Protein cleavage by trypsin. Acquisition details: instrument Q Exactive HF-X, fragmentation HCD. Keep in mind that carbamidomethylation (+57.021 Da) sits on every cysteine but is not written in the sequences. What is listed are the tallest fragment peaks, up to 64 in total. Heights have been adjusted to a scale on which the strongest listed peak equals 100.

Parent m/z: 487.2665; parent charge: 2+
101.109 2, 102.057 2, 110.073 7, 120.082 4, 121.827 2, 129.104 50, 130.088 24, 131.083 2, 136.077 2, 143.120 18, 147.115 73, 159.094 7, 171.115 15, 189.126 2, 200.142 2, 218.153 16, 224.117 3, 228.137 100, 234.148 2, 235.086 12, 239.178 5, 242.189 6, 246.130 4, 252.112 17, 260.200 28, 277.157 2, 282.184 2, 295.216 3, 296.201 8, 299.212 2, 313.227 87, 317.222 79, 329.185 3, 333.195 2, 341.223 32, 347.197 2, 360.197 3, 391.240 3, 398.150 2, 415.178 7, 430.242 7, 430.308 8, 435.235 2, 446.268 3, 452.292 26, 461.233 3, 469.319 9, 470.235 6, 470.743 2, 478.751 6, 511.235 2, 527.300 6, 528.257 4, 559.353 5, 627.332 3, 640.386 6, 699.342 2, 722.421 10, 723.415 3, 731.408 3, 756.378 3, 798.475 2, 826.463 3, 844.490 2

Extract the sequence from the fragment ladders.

The precursor, m/z 487.2665 with charge state 2+, has neutral mass 972.518 Da.

y ions, from the C-terminus, starting at water plus a proton (19.018):
y1 147.115: +128.097 = K
y2 218.153: +71.038 = A
y3 347.197: +129.044 = E
y4 446.268: +99.071 = V
y5 559.353: +113.085 = L/I
y6 722.421: +163.068 = Y
From: last y ion; to: whole peptide (MH+); difference: 251.10 = a gap that may be H + N (this step gives no order)

Here is the b series, read from the N-terminus and starting from a proton (1.007):
b2 252.112: +251.105 = a gap that may be H + N (this step gives no order)
b3 415.178: +163.066 = Y
b5 627.332: +212.154 = a gap that may be L/I + V (this step gives no order)
b6 756.378: +129.046 = E
Step from the final b ion to the whole peptide (MH+ - H2O): 199.14 = a gap that may be A + K (this step gives no order)

Reading, N- to C-terminus: [251.105]YLVEAK (unresolved stretches are given as masses). Any L could be I.

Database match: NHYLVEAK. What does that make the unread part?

251.105: NH, 251.102 by calculation
Its calculated mass is 972.503 Da, and the precursor gives 972.518.

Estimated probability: 99%
Peak labels: 147.115 -> y1, 129.104 -> y1-H2O, 130.088 -> y1-NH3, 252.112 -> b2, 218.153 -> y2, 235.086 -> b2-NH3, 722.421 -> y6, 430.242 -> y7++, 415.178 -> b3, 110.073 -> imm H, 478.751 -> parent-NH3++, 559.353 -> y5, 329.185 -> y3-H2O, 224.117 -> a2, 446.268 -> y4, 756.378 -> b6, 627.332 -> b5, 347.197 -> y3, 398.150 -> b3-NH3, 136.077 -> imm Y, 511.235 -> b4-NH3, 200.142 -> y2-H2O, 102.057 -> imm E, 101.109 -> imm K